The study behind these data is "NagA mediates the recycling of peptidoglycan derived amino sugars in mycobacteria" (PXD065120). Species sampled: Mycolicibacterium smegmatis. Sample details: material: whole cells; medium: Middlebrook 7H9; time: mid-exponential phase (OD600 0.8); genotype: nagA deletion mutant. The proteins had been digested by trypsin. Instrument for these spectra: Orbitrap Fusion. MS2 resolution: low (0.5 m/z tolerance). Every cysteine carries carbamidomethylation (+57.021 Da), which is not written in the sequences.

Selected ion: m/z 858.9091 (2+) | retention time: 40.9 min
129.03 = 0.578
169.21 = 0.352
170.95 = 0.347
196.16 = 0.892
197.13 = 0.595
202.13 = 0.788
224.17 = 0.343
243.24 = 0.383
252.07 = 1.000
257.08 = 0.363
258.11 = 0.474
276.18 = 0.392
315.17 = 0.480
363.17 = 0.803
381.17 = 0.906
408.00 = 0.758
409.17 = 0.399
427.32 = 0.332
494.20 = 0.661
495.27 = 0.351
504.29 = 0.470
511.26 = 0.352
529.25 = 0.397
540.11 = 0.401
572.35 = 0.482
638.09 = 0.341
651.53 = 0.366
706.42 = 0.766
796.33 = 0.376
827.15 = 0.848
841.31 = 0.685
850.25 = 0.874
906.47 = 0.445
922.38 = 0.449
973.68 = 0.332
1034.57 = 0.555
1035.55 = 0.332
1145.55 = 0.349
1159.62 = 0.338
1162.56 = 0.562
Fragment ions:
276.18 → y2
922.38 → y8
252.07 → b2
381.17 → b3
494.20 → b4
129.03 → y1-H2O
224.17 → a2
850.25 → p-H2O 2+
Candidate sequences:
1) HNELSTLEAEM[Oxidation]AVEK - 90%
Mods: oxidation on M11
Theoretical neutral mass: 1715.8036 Da
Precursor mass error: +0.0 ppm
Share of listed intensity explained: 25%
Bond coverage: 5 of 14
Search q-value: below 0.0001
From protein: DNA-directed RNA polymerase subunit beta' (rpoC, A0QS66)
Position in protein: 145-159
Organism: Mycolicibacterium smegmatis
Measured neutral mass: 1715.804 Da
Residues the ladder does not order: H1-N2, S5-L7, E8-V13, E14-K15